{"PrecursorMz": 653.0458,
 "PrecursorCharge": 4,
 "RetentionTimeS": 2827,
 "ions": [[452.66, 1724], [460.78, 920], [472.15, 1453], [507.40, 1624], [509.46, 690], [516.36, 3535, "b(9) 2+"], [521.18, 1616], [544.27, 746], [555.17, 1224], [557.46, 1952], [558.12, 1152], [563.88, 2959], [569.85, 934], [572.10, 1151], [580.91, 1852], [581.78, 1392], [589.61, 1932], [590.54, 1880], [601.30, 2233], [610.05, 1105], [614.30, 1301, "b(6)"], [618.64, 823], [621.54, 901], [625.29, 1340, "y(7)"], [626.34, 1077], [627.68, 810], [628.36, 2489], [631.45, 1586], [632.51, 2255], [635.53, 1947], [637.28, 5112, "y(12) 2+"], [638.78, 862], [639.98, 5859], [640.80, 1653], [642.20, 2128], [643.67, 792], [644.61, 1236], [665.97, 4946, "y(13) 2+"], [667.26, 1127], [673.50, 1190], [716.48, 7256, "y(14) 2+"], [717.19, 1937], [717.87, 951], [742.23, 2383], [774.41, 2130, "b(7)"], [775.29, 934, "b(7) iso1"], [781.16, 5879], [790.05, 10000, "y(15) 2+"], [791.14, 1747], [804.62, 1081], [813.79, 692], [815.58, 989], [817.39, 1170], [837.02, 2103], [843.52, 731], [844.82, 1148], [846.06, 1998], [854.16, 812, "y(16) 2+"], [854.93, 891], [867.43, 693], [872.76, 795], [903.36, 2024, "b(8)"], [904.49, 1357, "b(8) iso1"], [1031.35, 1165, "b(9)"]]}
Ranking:
* GAVRDDC[Carbamidomethyl]EQM[Oxidation]TGLC[Carbamidomethyl]SC[Carbamidomethyl]KPGVAGPK	0.90
PTMs: carbamidomethylation on C7, oxidation on M10, carbamidomethylation on C14 and carbamidomethylation on C16
Chemical formula: C103H173N33O38S4
Precursor mass error: +1.5 ppm
Matched intensity: 34%
Cleavages seen: 8 of 23
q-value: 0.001
Precursor neutral mass: 2608.154 Da

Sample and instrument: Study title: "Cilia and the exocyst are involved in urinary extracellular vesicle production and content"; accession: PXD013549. The biological material was derived from Canis lupus familiaris. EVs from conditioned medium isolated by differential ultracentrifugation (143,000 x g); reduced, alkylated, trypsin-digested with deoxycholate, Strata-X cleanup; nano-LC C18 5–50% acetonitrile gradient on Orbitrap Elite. Sample conditions: strain: MDCK; material: extracellular vesicles from conditioned medium; medium: MEM with 5% exosome-depleted FBS; extract: ultracentrifugation pellet, tryptic digest. The digestion used trypsin. Tandem mass spectra were obtained on LTQ Orbitrap Elite. Fragments were measured at unit resolution, so match them within 0.5 m/z.